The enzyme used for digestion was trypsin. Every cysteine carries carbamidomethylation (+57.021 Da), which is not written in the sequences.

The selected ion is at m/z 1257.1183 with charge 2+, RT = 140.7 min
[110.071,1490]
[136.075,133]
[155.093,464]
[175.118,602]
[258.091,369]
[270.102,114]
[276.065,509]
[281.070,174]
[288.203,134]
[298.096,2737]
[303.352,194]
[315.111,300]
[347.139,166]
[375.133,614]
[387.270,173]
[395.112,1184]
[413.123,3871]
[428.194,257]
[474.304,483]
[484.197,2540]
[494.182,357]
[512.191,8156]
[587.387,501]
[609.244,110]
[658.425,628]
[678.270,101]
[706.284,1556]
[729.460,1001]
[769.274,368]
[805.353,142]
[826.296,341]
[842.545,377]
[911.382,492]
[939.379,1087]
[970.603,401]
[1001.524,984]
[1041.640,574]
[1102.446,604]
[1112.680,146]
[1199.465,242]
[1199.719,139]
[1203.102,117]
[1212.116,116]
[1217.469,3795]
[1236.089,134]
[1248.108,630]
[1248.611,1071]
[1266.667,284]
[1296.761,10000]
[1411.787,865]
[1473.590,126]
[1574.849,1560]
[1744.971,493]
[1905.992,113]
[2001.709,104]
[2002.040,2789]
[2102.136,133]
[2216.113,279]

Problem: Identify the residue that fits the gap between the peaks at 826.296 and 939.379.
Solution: Observed difference: 113.083. Matching residue: leucine or isoleucine (L/I). Residue mass: 113.084.

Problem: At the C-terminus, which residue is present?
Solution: Arginine, R.

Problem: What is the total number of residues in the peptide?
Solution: Number of residues: 23.

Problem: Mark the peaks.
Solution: y(1) (175.118), y(2) (288.203), y(3) (387.270), y(4) (474.304), y(5) (587.387), y(6) (658.425), y(7) (729.460), y(8) (842.545), y(9) (970.603), y(10) (1041.640), y(11) (1112.680), y(12) (1199.719), y(13) (1296.761), y(14) (1411.787), y(15) (1574.849), y(17) (1744.971), y(19) (2002.040), y(19) 2+ (1001.524), b(2) (298.096), b(3) (413.123), b(4) (512.191), b(5) (609.244), b(6) (769.274), b(7) (826.296), b(8) (939.379), b(9) (1102.446), b(10) (1217.469), b(3)-H2O (395.112), b(4)-H2O (494.182), b(10)-H2O (1199.465), a(2) (270.102), a(4) (484.197), a(8) (911.382), prec-H2O 2+ (1248.108), prec-NH3 2+ (1248.611), int. PC (258.091), int. CD (276.065), int. PCG (315.111), int. CDV (375.133), int. PCGI (428.194), int. PCGIYD (706.284), H immonium (110.071), Y immonium (136.075)

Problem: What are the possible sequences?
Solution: HCDVPCGIYDPSAAQIAALSVIR (very strong)

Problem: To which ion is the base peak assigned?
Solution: Identity of m/z 1296.761: y(13) - the last 13 residues (PSAAQIAALSVIR), charge 1+.

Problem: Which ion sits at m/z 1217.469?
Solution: It is b(10) at m/z 1217.469: the first 10 residues (HCDVPCGIYD), charge 1+.